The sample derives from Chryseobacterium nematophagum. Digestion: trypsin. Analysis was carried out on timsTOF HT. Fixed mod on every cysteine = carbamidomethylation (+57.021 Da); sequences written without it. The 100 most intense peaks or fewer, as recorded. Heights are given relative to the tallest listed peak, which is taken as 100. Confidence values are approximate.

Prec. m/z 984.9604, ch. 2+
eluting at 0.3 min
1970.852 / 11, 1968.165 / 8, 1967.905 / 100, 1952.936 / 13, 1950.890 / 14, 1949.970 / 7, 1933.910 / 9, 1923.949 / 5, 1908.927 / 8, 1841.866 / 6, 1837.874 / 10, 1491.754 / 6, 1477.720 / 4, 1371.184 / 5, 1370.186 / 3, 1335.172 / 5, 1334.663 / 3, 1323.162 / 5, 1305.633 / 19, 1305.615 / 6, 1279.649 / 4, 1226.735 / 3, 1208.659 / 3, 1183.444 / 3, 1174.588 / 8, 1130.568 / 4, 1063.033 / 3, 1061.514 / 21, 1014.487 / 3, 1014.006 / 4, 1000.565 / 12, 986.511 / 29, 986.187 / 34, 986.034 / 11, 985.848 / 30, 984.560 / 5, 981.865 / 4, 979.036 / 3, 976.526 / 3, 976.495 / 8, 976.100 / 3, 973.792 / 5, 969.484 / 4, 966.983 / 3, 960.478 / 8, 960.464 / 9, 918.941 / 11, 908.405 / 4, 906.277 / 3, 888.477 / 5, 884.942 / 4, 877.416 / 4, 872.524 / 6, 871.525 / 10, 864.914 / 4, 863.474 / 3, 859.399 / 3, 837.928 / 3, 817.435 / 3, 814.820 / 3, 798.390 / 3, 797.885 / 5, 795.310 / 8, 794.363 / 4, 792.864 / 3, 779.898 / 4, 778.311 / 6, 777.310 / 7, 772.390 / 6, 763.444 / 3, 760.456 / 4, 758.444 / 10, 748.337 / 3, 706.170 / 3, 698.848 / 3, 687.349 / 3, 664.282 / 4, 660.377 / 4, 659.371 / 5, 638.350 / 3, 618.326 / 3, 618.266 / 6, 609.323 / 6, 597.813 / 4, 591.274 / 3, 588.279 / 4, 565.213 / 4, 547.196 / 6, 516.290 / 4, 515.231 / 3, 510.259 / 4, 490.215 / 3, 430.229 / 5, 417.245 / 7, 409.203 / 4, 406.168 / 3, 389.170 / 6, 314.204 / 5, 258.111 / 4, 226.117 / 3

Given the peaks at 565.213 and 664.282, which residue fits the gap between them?
The gap equals 99.069 and corresponds to valine (V), which has a residue mass of 99.068.

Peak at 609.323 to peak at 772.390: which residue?
Gap of 163.067 observed, consistent with residue mass 163.063 for tyrosine (Y).

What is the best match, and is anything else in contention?
MMGGTSVMLTTSYVTDFK
Chance of being right: 99%

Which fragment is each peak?
m/z 409.203: y3
m/z 510.259: y4
m/z 547.196: b6-18
m/z 565.213: b6
m/z 609.323: y5
m/z 664.282: b7
m/z 772.390: y6
m/z 777.310: b8-18
m/z 778.311: b8-18 isotope
m/z 795.310: b8
m/z 908.405: b9
m/z 960.464: y8
m/z 1061.514: y9
m/z 1174.588: y10
m/z 1305.633: y11
m/z 1491.754: y13
m/z 1837.874: y17
Another precursor seems to contribute: IVVFMNKVDM(+15.99)VDDAELLELVELELR/3 at m/z 983.52, with y3 417.245, y5 659.371, y6 758.444, y7 871.525, y8 1000.565, y10 1226.735